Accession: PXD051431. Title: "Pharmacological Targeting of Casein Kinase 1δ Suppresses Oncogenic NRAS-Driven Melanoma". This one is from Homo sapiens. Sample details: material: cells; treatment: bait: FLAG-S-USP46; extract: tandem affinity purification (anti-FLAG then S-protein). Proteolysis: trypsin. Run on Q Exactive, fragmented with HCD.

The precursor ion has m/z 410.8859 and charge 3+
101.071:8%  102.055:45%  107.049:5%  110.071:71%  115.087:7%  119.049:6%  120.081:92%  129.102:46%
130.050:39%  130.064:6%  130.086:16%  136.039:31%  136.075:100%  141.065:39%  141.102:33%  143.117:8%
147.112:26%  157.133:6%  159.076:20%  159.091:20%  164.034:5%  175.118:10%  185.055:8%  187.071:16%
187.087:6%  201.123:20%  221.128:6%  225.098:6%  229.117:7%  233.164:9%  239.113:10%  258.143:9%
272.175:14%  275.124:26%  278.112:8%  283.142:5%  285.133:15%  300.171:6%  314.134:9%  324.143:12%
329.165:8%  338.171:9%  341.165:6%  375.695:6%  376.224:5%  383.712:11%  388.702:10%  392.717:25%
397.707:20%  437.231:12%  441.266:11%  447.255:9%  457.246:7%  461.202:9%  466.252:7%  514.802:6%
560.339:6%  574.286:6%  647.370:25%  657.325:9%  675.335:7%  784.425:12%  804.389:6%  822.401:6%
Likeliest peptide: ADLFHSIATQK [very strong]
PTMs: none | Formula: C55H87N15O17 | Error: -3.7 ppm | Intensity explained: 38% | Bonds covered: 7 of 10
Peak labels: 101.071 (immonium Q), 110.071 (immonium H), 120.081 (immonium F), 129.102 (y1-H2O), 130.086 (y1-NH3), 147.112 (y1), 159.076 (a2), 187.071 (b2), 258.143 (y2-NH3), 383.712 (y7-H2O²⁺), 392.717 (y7²⁺), 447.255 (y4), 457.246 (y8-H2O²⁺), 466.252 (y8²⁺), 560.339 (y5), 647.370 (y6), 784.425 (y7)